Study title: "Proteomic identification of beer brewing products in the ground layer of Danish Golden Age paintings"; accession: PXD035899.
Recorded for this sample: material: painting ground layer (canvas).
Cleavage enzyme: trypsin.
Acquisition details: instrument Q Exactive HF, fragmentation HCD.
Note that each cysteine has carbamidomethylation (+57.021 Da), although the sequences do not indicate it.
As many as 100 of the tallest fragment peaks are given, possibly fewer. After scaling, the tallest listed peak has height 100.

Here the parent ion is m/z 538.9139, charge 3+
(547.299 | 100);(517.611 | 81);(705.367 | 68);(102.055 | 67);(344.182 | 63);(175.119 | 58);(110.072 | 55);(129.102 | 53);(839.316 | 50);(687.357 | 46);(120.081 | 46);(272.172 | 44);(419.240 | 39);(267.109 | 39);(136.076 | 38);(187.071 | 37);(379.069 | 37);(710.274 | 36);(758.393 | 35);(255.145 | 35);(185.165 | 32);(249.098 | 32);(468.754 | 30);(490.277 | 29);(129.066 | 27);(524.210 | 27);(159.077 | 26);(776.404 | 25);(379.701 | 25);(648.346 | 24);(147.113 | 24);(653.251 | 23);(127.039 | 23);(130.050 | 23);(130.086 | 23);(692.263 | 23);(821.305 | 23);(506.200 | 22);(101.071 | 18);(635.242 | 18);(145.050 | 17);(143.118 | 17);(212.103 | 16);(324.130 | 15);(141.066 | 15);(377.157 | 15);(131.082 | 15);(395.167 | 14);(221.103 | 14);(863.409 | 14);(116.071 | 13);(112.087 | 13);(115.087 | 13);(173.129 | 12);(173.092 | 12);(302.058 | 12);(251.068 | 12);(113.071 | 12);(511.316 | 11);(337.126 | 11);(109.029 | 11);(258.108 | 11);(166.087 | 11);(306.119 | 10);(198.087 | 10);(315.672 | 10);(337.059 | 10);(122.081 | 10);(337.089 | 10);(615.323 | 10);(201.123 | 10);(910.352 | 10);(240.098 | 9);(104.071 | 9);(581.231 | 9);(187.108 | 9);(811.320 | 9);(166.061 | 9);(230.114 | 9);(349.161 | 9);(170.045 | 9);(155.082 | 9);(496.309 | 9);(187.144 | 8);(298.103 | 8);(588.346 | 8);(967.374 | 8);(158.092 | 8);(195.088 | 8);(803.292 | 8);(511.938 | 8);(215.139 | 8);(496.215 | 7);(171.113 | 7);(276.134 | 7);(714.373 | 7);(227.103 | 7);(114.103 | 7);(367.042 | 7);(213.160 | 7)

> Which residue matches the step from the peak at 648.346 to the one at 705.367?
Here the gap is 57.021, a match for glycine (G) with its residue mass of 57.021.

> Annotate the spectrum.
175.119 y1 +R, 272.172 y2 +P, 419.240 y3 +F, 490.277 y4 +A, 547.299 y5 +G, 648.346 y6 +T, 705.367 y7 +G, 776.404 y8 +A, 267.109 b2 +EH, 324.130 b3 +G, 395.167 b4 +A, 198.087 b4²⁺, 524.210 b5 +Q[+0.9840], 653.251 b6 +E, 710.274 b7 +G, 839.316 b8 +Q[+0.9840], 910.352 b9 +A, 967.374 b10 +G, 158.092 y1-NH3, 255.145 y2-NH3, 315.672 y6-H2O²⁺, 687.357 y7-H2O, 344.182 y7-H2O²⁺, 758.393 y8-H2O, 379.701 y8-H2O²⁺, 249.098 b2-H2O, 306.119 b3-H2O, 377.157 b4-H2O, 506.200 b5-H2O, 635.242 b6-H2O, 692.263 b7-H2O, 821.305 b8-H2O, 102.055 a1, 496.215 a5, 811.320 a8, 101.071 int. GA-CO, 129.066 int. GA, 131.082 int. GT-CO, 141.066 int. GT-H2O, 159.077 int. GT, 187.071 int. EG, 195.088 int. HG, 212.103 int. AGT-H2O, 230.114 int. AGT, 258.108 int. GAQ[+0.9840], 276.134 int. GAF, 110.072 Imm-H, 112.087 Imm-R-NH3, 120.081 Imm-F

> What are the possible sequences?
1. EHGAQ[+0.9840]EGQ[+0.9840]AGTGAFPR (confidence 99%)

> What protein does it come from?
Alpha-amylase inhibitor 0.19 (P01085, Triticum aestivum), residues 67 to 82; it is shared, with other genes numbering 15.

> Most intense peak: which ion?
The signal at m/z 547.299 corresponds to y5, namely the last 5 residues (GAFPR), charge 1+.

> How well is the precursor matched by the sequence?
By calculation the m/z is 538.9096, which means an error of +8.0 ppm.